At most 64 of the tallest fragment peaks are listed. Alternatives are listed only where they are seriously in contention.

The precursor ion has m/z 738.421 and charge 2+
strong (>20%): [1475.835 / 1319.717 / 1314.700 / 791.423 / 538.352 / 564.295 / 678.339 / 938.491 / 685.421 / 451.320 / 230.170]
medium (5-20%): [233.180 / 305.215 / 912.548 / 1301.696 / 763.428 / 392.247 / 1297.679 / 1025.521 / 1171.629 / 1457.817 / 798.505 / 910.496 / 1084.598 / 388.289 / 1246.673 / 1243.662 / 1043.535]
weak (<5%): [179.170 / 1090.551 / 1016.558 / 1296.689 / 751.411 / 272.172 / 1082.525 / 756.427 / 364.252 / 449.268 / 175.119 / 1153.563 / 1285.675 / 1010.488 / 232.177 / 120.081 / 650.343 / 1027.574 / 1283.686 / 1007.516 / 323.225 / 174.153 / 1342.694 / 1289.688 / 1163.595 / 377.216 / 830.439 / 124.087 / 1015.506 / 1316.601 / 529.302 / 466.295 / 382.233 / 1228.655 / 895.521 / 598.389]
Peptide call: [TMTpro]-SGDNLFSK[TMTpro] [almost certain, 99%]
PTMs: a TMTpro tag on the N-terminus and a TMTpro tag on K8 | Bond coverage: 7 of 7 | Taxon: Python bivittatus | Precursor neutral mass: 1474.827 Da | Residues whose order the peaks leave open: none
Peak annotations: 1475.84 prec, 791.42 b5, 538.35 y2, 564.30 b3, 678.34 b4, 938.49 b6, 685.42 y3, 451.32 y1, 305.22 intact tag, 912.55 y5, 763.43 a5, 392.25 b1, 1025.52 b7, 798.51 y4, 910.50 a6, 1084.60 y7, 364.25 a1, 449.27 b2, 120.08 immonium F, 650.34 a4, 1027.57 y6, 1007.52 b7-H2O, 895.52 y5-NH3

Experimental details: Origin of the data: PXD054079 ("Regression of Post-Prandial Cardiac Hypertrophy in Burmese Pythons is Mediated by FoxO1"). Material from Python bivittatus was analysed. Experimental condition: material: heart ventricle tissue; mixed: pooled feeding timepoints (TMT multiplex). Protease used: trypsin. Spectra were acquired on Q Exactive HF-X. These are deconvoluted peaks, so an ion of higher charge, the precursor included, can appear at its 1+ m/z.